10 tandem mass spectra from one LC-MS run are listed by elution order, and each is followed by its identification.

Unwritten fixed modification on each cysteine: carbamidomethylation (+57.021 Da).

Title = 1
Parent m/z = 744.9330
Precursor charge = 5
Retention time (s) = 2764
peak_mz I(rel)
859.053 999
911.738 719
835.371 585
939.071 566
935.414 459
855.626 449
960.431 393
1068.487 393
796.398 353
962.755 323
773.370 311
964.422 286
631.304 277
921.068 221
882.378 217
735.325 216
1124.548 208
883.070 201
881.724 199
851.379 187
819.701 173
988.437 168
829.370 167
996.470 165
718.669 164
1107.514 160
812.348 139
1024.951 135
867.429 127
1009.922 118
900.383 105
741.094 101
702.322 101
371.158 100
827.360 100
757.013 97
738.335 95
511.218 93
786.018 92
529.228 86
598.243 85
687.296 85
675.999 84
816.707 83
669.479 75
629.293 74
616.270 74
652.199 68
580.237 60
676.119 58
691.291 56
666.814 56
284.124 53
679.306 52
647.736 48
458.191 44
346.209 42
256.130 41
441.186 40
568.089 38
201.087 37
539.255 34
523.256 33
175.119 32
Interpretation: EATPASDSASASAAGSSHSESESAAAAAHQEAPSHEAQK - probable, 90%
Molecular formula: C148H230N48O65
Monoisotopic mass: 3719.6168 Da
Order not shown by the fragments: E1-A2, T3-A9, S12-A13, G15-H18, S21-A24, P33-E36, A37-K39
Fragment assignments:
- y(3)+, 346.21
- y(7)+, 796.40
- y(8)+, 867.43
- y(9)+, 996.47
- y(10)+, 1124.55
- y(11)++, 631.30
- y(12)++, 666.81
- y(15)++, 773.37
- y(19)++, 960.43
- y(20)++, 1024.95
- y(21)++, 1068.49
- y(25)+++, 835.37
- y(26)+++, 859.05
- y(28)+++, 911.74
- y(29)+++, 935.41
- y(30)+++, 964.42
- b(2)+, 201.09
- b(11)+, 988.44
- y(10)-NH3+, 1107.51
- b(3)-H2O+, 284.12
- b(6)-H2O+, 539.26
- b(9)-H2O+, 812.35
- int. PAS, 256.13
- int. PASD, 371.16

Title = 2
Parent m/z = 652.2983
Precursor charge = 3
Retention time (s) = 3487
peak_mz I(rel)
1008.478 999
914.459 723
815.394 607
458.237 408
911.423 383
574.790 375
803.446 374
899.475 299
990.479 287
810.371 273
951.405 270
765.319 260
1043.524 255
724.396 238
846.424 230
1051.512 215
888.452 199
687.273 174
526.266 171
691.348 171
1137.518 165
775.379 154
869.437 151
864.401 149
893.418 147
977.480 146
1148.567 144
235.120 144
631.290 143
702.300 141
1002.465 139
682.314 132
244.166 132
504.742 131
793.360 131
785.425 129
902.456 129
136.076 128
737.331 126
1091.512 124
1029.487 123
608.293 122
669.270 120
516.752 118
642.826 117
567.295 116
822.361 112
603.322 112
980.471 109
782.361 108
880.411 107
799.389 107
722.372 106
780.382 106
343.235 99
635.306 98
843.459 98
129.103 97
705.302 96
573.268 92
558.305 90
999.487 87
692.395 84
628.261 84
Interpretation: CGDGLTTLEPTQDADHPK - probable, 90%
Molecular formula: C80H127N23O32S
Monoisotopic mass: 1953.8738 Da
Order not shown by the fragments: C1-L8, A14-H16, P17-K18
Fragment assignments:
- y(2)+, 244.17
- y(5)+, 567.30
- y(6)+, 682.31
- y(7)+, 810.37
- y(8)+, 911.42
- y(9)+, 1008.48
- y(9)++, 504.74
- y(10)+, 1137.52
- y(1)-H2O+, 129.10
- y(8)-H2O+, 893.42
- b(7)-H2O+, 687.27
- int. PTQDAD, 628.26
Likely interfering peptide: GVPHVLEDPEGR (2+), giving y(4)+ 458.24, y(5)+ 573.27, y(7)+ 815.39, y(8)+ 914.46, y(9)+ 1051.51, y(10)+ 1148.57

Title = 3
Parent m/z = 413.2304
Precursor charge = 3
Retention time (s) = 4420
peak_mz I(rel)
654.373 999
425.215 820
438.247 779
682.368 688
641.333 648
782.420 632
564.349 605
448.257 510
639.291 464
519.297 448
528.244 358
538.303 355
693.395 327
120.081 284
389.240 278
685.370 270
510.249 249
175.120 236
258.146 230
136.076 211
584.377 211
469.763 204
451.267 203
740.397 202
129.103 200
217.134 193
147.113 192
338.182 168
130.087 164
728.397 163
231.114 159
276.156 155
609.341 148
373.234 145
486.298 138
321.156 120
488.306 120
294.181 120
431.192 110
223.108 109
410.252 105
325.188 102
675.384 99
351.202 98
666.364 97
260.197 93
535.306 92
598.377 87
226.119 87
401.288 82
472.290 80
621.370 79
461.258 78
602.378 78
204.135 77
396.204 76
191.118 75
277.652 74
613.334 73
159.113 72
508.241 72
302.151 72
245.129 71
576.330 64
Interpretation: EAVRPFLSYR - secure, 99%
Molecular formula: C57H88N16O15
Monoisotopic mass: 1236.6615 Da
Source protein: Orotidine 5'-phosphate decarboxylase (BN1205_074560, B6KBH9)
Order not shown by the fragments: E1-A2
Fragment assignments:
- y(1)+, 175.12
- y(2)+, 338.18
- y(3)+, 425.22
- y(4)+, 538.30
- y(5)+, 685.37
- y(6)+, 782.42
- y(7)++, 469.76
- y(8)++, 519.30
- y(2)-NH3+, 321.16
- y(7)-NH3++, 461.26
- b(4)-H2O+, 438.25
- b(5)-H2O+, 535.31
- b(6)-H2O+, 682.37
- imm(F), 120.08
- imm(Y), 136.08

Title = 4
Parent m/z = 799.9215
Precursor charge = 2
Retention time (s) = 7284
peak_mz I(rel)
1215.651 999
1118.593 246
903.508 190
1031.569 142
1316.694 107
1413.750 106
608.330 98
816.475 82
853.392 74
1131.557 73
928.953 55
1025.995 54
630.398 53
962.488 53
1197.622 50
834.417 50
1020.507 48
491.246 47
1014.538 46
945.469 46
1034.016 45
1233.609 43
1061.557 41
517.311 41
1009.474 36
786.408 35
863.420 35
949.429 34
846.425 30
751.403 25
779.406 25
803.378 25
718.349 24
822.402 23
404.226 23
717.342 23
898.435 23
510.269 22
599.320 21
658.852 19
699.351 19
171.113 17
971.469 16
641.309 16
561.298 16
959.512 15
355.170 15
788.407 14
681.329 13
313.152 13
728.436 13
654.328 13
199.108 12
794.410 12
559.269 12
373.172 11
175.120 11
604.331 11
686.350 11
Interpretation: GGAPTPSQSWLLTGAR - secure, 99%
Molecular formula: C70H111N21O22
Monoisotopic mass: 1597.8213 Da
Source protein: SPX domain-containing protein (BN1205_105540, B6KW32)
Order not shown by the fragments: G1-A3, T13-A15
Fragment assignments:
- y(1)+, 175.12
- y(4)+, 404.23
- y(5)+, 517.31
- y(6)+, 630.40
- y(7)+, 816.48
- y(8)+, 903.51
- y(9)+, 1031.57
- y(10)+, 1118.59
- y(11)+, 1215.65
- y(11)++, 608.33
- y(12)+, 1316.69
- y(12)++, 658.85
- y(13)+, 1413.75
- y(9)-NH3+, 1014.54
- y(11)-H2O++, 599.32
- int. PT, 199.11
- int. PSQ, 313.15
- int. PSQSWL, 699.35
Likely interfering peptide: VAETAVQM[+15.9949]FITQDK (2+), giving b(2)+ 171.11, y(4)+ 491.25, y(5)+ 604.33, y(6)+ 751.40, y(7)+ 898.44

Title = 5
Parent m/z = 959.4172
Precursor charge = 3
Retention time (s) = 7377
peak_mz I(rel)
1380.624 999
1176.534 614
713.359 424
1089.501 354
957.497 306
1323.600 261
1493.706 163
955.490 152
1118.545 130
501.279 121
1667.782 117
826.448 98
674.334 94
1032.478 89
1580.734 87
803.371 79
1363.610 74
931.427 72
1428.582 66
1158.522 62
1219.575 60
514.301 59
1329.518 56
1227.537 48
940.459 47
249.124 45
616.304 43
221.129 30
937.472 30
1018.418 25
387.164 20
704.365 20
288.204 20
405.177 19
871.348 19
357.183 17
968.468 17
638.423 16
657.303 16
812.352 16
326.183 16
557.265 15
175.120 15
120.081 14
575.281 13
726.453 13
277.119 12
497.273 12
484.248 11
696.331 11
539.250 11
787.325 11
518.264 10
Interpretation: EFFSEECRDEVNDTYELPDASPAR - probable, 90%
Molecular formula: C122H178N32O47S
Monoisotopic mass: 2875.2243 Da
Order not shown by the fragments: E1-F2, F3-E10, N12-D13, A20-A23
Fragment assignments:
- y(1)+, 175.12
- y(5)+, 501.28
- y(6)+, 616.30
- y(7)+, 713.36
- y(7)++, 357.18
- y(8)+, 826.45
- y(9)+, 955.49
- y(10)+, 1118.55
- y(11)+, 1219.58
- b(2)+, 277.12
- b(10)+, 1329.52
- b(11)+, 1428.58
- y(3)-NH3+, 326.18
- y(5)-NH3+, 484.25
- y(7)-NH3+, 696.33
- y(9)-H2O+, 937.47
- b(14)-NH3++, 871.35
- a(2)+, 249.12
- int. PDASPA, 539.25
- imm(F), 120.08

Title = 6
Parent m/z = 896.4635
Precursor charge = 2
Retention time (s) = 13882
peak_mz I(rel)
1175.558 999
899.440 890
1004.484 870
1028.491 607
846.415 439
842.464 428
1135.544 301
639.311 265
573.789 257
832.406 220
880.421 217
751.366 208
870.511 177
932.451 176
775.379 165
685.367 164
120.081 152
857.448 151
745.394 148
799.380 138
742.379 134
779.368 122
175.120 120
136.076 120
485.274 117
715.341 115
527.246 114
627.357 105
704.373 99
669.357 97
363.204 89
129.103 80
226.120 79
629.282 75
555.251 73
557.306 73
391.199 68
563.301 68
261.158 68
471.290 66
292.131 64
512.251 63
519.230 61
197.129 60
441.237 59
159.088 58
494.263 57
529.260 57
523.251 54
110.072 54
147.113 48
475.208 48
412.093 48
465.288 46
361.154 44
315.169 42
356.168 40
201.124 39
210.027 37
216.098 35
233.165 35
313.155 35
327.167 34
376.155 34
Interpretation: FSGVIIFEPMNPADVR - probable, 90%
Molecular formula: C82H126N20O23S
Monoisotopic mass: 1790.9025 Da
Order not shown by the fragments: F1-G3, P9-N11, P12-V15
Fragment assignments:
- y(1)+, 175.12
- y(5)+, 557.31
- y(8)+, 899.44
- y(9)+, 1028.49
- y(10)+, 1175.56
- b(3)+, 292.13
- b(4)+, 391.20
- y(13)-NH3++, 742.38
- a(4)+, 363.20
- imm(F), 120.08

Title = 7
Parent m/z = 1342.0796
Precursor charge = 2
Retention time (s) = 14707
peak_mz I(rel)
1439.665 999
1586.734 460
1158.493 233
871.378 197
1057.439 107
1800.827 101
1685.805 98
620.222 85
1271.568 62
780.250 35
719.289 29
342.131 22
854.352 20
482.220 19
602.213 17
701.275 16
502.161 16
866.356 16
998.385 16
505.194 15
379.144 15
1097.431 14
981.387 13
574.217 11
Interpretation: FACPEDYDVFPAITGEPYEFCR - probable, 90%
Molecular formula: C122H167N27O38S2
Monoisotopic mass: 2682.1407 Da
Source protein: SAG-related sequence protein SRS48Q (TGVEG_442290, V4Z6T0)
Order not shown by the fragments: F1-C3, P4-Y7, P11-A12, G15-E16, P17-E19, F20-R22
Fragment assignments:
- y(3)+, 482.22
- y(6)+, 871.38
- y(8)+, 1057.44
- y(9)+, 1158.49
- y(10)+, 1271.57
- y(12)+, 1439.67
- y(13)+, 1586.73
- y(14)+, 1685.81
- y(15)+, 1800.83
- b(3)+, 379.14
- b(9)+, 1097.43
- y(6)-NH3+, 854.35
- int. PED, 342.13
- int. CPED, 502.16
- int. PEDY, 505.19
- int. PEDYD, 620.22
- int. PEDYDV, 719.29

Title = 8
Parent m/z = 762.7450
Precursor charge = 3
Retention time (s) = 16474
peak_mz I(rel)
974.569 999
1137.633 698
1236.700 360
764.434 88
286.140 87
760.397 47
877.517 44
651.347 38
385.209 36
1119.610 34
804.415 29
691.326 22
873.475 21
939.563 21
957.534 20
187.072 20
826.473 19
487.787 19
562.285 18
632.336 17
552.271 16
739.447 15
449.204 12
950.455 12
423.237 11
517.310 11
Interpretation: IRNELLSISLDEVLEGAGETK - probable, 90%
Molecular formula: C98H168N26O36
Monoisotopic mass: 2285.2115 Da
Source protein: Beta'-coat protein (BN1205_062230, V5B518)
Order not shown by the fragments: I1-L6, S9-V13, G16-K21
Fragment assignments:
- y(6)+, 562.29
- y(7)+, 691.33
- y(8)+, 804.42
- b(6)+, 739.45
- b(7)+, 826.47
- b(8)+, 939.56
- b(11)-H2O+, 1236.70
Likely interfering peptide: DAVVYPILVEFTR (2+), giving b(2)+ 187.07, b(3)+ 286.14, b(4)+ 385.21, y(3)+ 423.24, y(5)+ 651.35, y(6)+ 764.43, y(7)+ 877.52, y(8)+ 974.57, y(9)+ 1137.63

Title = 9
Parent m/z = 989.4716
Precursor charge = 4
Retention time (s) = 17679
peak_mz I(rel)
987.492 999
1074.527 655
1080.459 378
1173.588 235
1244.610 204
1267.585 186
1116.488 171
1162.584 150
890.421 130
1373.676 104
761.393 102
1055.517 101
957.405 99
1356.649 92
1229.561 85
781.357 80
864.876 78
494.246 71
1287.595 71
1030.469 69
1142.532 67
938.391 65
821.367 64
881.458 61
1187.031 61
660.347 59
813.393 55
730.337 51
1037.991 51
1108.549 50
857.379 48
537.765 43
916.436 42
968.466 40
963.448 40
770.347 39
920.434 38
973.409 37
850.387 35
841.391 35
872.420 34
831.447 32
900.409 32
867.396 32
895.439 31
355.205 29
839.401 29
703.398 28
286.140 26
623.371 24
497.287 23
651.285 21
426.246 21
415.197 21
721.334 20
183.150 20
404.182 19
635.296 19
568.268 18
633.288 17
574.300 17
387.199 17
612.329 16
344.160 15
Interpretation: EGVFYGQCSELCGALHGFM[+15.9949]PIVIEAVSPETYAAHAK - probable, 90%
Molecular formula: C176H264N44O54S3
Monoisotopic mass: 3953.8427 Da
Source protein: Cytochrome c oxidase polypeptide II (BN1205_094550, A0A0F7V9B5)
Order not shown by the fragments: E1-V3, F4-Q7, C8-M19, P20-I23, H34-K36
Fragment assignments:
- y(3)+, 355.21
- y(4)+, 426.25
- y(5)+, 497.29
- y(6)+, 660.35
- y(7)+, 761.39
- y(8)+, 890.42
- y(9)+, 987.49
- y(9)++, 494.25
- y(10)+, 1074.53
- y(10)++, 537.77
- y(11)+, 1173.59
- y(12)+, 1244.61
- y(13)+, 1373.68
- b(3)+, 286.14
- b(7)+, 781.36
- b(19)++, 1080.46
- y(8)-H2O+, 872.42
- y(13)-NH3+, 1356.65
- b(4)-H2O+, 415.20
- int. PETYAA, 633.29

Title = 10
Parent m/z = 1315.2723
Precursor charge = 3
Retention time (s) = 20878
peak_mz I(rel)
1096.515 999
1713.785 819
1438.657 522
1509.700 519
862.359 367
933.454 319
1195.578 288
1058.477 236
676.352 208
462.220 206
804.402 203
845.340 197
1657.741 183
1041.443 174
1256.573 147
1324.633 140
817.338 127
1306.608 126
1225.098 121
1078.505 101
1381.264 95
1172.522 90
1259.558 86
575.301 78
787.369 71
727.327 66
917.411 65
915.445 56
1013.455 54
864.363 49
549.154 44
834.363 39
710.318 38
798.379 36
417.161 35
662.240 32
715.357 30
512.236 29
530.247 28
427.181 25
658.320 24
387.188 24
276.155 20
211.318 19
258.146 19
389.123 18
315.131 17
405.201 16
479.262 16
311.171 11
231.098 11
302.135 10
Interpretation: LSLCCGGNPVNSVDDLTEADLGFADQVYEQTLGEEK - probable, 90%
Molecular formula: C166H259N43O64S2
Monoisotopic mass: 3942.7775 Da
Source protein: Putative TCP-1 chaperonin (BN1205_009820, B9PVE9)
Order not shown by the fragments: L1-N8, P9-V10, V13-L21, G22-F23, D25-Q26, E35-K36
Fragment assignments:
- y(2)+, 276.16
- y(3)+, 405.20
- y(4)+, 462.22
- y(5)+, 575.30
- y(6)+, 676.35
- y(7)+, 804.40
- y(8)+, 933.45
- y(9)+, 1096.52
- y(10)+, 1195.58
- y(12)+, 1438.66
- y(13)+, 1509.70
- y(15)+, 1713.79
- b(8)+, 862.36
- b(10)+, 1058.48
- b(11)+, 1172.52
- b(12)+, 1259.56
- y(2)-H2O+, 258.15
- y(3)-H2O+, 387.19
- y(7)-NH3+, 787.37
- y(8)-H2O+, 915.45
- y(9)-H2O+, 1078.51
- y(11)-NH3+, 1306.61
- b(8)-NH3+, 845.34
- b(10)-NH3+, 1041.44
- a(8)+, 834.36
- int. TE, 231.10
- int. SVD, 302.14
- int. NPV, 311.17
- int. ADQ, 315.13
- int. CGGN, 389.12
- int. SVDD, 417.16

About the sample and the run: Species in the dataset: Homo sapiens and Toxoplasma gondii RH. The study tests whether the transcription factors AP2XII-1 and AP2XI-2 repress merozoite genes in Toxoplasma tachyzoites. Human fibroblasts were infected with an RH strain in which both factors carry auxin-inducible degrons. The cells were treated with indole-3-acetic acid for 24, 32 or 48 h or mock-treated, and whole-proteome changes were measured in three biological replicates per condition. Recorded for this sample: strain: RH AP2XII-1 mAID / AP2XI-2 mAID; material: infected human foreskin fibroblast cells; genotype: AP2XII-1 and AP2XI-2 conditional double knockdown (auxin-inducible degron); treatment: indole-3-acetic acid (AP2 depletion); time: 48 h; medium: DMEM with 10% fetal bovine serum. The digest was prepared with trypsin. What were the spectra measured on? Q Exactive HF.